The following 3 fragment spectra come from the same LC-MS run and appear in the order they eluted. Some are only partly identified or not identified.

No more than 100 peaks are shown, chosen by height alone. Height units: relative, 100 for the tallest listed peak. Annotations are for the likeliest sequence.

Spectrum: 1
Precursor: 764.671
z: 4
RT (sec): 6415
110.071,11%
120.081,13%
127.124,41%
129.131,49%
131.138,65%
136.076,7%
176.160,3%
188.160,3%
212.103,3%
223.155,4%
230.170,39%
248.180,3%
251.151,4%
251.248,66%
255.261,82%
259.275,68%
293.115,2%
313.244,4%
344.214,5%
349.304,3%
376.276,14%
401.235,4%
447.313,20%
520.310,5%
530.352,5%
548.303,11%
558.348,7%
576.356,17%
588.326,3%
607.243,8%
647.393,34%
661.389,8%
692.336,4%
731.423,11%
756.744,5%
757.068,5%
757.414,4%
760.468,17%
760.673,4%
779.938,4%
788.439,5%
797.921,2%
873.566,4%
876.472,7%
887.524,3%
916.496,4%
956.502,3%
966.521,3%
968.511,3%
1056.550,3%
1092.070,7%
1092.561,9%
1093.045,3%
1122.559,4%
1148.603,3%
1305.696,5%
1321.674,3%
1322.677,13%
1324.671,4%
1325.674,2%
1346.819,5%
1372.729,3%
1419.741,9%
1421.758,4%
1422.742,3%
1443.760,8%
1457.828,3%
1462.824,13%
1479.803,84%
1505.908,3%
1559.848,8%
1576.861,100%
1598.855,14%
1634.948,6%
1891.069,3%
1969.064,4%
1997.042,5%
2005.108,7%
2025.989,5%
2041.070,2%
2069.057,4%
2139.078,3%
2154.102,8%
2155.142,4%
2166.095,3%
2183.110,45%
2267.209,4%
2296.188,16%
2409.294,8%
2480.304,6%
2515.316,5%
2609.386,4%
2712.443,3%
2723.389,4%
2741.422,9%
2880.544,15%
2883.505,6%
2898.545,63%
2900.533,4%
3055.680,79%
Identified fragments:
376.276,y1
447.313,y2
576.356,y3
647.393,y4
760.468,y5
873.566,y6
1457.828,y12
797.921,y13²⁺
2267.209,y17
2712.443,y21
344.214,b1
401.235,b2
548.303,b3
661.389,b4
876.472,b6
1346.819,b8
731.423,b9²⁺
1598.855,b10
2069.057,b15
2183.110,b16
1092.070,b16²⁺
2296.188,b17
1148.603,b17²⁺
2409.294,b18
2480.304,b19
2609.386,b20
558.348,y3-H2O
2166.095,b16-NH3
520.310,a3
2041.070,a15
3055.680,precursor
120.081,imm. F
230.170,whole tag
127.124,reporter
129.131,reporter
131.138,reporter
Candidate peptides: {"[TMT6plex]-NGFIQSLK[TMT6plex]DDPSQSANLLAEAK[TMT6plex] and a sodium ion in place of a proton (+21.982 Da), position not fixed by the fragments": 0.90}
From protein: Immunoglobulin G-binding protein A (spa, P38507)

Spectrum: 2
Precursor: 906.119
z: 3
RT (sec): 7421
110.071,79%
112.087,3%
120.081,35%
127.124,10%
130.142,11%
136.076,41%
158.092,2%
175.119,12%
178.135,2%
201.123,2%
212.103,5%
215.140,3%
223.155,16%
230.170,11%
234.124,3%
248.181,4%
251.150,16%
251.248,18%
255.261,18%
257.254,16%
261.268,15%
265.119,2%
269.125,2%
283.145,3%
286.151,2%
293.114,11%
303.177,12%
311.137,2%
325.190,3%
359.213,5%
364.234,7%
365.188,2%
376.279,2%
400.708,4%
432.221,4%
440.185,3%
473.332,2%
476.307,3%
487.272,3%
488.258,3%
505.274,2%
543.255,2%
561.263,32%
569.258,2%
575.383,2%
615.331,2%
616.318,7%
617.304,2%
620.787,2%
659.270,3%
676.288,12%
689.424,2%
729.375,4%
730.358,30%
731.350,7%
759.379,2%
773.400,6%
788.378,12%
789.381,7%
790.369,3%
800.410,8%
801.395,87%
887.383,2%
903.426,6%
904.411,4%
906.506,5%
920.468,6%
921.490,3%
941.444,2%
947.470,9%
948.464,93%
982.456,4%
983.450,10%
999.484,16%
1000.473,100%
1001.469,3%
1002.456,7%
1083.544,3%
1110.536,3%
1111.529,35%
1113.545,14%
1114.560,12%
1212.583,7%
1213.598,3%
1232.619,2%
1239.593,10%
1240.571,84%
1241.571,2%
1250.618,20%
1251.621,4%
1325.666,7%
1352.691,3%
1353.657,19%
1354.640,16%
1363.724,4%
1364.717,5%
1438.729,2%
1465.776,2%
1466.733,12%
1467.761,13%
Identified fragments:
175.119,y1
303.177,y2
432.221,y3
561.263,y4
676.288,y5
903.426,y7
1000.473,y8
1113.545,y9
1250.618,y10
359.213,b1
487.272,b2
616.318,b3
730.358,b4
801.395,b5
948.464,b6
1111.529,b7
1240.571,b8
1353.657,b9
1466.733,b10
158.092,y1-NH3
286.151,y2-NH3
543.255,y4-H2O
659.270,y5-NH3
982.456,y8-H2O
983.450,y8-NH3
617.304,y10-NH3²⁺
773.400,a5
920.468,a6
1212.583,a8
1325.666,a9
212.103,internal-PN
223.155,internal-LH-CO
251.150,internal-LH
265.119,internal-YE-CO
283.145,internal-FY-CO
293.114,internal-YE
311.137,internal-FY
325.190,internal-LPN
364.234,internal-ILH
440.185,internal-FYE
569.258,internal-PNLN[Deamidated]E
110.071,imm. H
112.087,imm. R-NH3
120.081,imm. F
136.076,imm. Y
230.170,whole tag
127.124,reporter
130.142,reporter
1001.469,y8 M+1
1241.571,b8 M+1
1251.621,y10 M+1
Candidate peptides: {"[TMT6plex]-EQQ[Deamidated]NAFYEILHLPNLN[Deamidated]EEQR": 0.35, "[TMT6plex]-EQQN[Deamidated]AFYEILHLPNLN[Deamidated]EEQR": 0.35, "[TMT6plex]-EQ[Deamidated]QNAFYEILHLPNLN[Deamidated]EEQR": 0.25}
From protein: Immunoglobulin G-binding protein A (spa, P38507)

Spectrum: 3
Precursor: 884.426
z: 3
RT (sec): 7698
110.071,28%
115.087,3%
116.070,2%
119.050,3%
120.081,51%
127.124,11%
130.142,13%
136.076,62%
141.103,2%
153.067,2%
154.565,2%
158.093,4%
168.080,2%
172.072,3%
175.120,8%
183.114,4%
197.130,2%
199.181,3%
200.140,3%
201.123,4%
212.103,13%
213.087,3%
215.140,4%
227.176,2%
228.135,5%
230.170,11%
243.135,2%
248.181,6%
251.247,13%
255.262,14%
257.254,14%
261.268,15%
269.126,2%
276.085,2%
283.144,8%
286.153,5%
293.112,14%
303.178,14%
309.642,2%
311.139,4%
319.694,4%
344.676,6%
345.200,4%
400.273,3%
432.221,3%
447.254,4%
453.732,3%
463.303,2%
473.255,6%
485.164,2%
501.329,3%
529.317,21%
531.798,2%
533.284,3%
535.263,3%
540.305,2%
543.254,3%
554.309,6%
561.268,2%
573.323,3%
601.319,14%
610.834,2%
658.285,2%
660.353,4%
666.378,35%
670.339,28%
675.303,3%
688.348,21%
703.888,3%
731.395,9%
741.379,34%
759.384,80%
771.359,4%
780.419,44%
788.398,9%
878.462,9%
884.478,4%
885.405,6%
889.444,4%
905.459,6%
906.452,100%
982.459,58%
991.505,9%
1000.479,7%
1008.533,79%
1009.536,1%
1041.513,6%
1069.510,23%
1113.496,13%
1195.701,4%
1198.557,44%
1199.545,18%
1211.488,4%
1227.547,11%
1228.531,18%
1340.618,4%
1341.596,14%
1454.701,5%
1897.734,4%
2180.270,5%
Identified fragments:
175.120,y1
303.178,y2
432.221,y3
561.268,y4
675.303,y5
788.398,y6
982.459,y8
1113.496,y9
1227.547,y10
1340.618,y11
345.200,b1
473.255,b2
601.319,b3
688.348,b4
759.384,b5
906.452,b6
1069.510,b7
1198.557,b8
158.093,y1-NH3
286.153,y2-NH3
543.254,y4-H2O
658.285,y5-NH3
771.359,y6-NH3
670.339,b4-H2O
741.379,b5-H2O
573.323,a3
660.353,a4
878.462,a6
199.181,internal-IL-CO
200.140,internal-LN-CO
215.140,internal-EI-CO
227.176,internal-IL
228.135,internal-LN
243.135,internal-EI
283.144,internal-FY-CO
293.112,internal-YE
311.139,internal-FY
120.081,imm. F
136.076,imm. Y
230.170,whole tag
127.124,reporter
130.142,reporter
Candidate peptides: {"[TMT6plex]-DQQSAFYEILNMPN[Ammonia-loss]LNEEQR": 0.70}

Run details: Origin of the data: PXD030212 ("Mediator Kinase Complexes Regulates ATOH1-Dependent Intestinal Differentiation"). This one is from Mus musculus. The study asks how the Mediator kinases CDK8 and CDK19 control intestinal secretory cell differentiation. Mouse small intestinal organoids lacking both kinases were compared with wild-type organoids by phospho-proteomics, and Mediator and SWI/SNF interactors were identified by immunoprecipitation (MED1, MED12, ARID1A, IgG controls). The one deposited run is a TMT-multiplexed mix of conditions. Recorded for this sample: material: small intestinal organoids. Digestion protease: trypsin. The instrument used was Orbitrap Exploris 480.